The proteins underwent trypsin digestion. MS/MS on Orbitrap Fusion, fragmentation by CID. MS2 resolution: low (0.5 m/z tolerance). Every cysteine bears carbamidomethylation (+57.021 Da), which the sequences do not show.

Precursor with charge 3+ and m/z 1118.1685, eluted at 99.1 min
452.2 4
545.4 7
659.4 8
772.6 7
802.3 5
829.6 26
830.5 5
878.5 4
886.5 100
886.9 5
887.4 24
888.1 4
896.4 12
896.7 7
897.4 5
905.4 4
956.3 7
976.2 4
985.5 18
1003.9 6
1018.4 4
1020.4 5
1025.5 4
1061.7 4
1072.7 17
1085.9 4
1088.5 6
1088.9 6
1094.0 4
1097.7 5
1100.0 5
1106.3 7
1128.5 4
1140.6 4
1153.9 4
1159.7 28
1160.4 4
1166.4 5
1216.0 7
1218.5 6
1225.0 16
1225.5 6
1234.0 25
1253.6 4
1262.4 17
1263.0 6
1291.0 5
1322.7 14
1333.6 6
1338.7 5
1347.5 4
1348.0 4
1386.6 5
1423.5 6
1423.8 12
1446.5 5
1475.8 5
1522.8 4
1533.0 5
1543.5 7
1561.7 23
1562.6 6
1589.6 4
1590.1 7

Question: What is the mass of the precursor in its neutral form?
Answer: The value is 3351.484 Da, the product of (m/z − 1.00728) and 3.

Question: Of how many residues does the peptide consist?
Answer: 30 residues in total.

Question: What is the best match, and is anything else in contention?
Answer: EVDPTVYHMMNEDPGDVTYSSVGGLNEQIR, probability 0.99

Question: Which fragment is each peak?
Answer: 886.5: y8, 1159.7: y11, 829.6: y7, 1234.0: b22(2+), 1561.7: b13, 985.5: y9, 1262.4: b23(2+), 1072.7: y10, 1225.0: b22-H2O(2+), 1322.7: y12, 896.4: y17(2+), 1423.8: y13, 659.4: y5 or b11(2+), 545.4: y4, 1562.6: b13 iso1, 1291.0: b24(2+), 1097.7: b19(2+), 830.5: y7 iso1, 1522.8: y14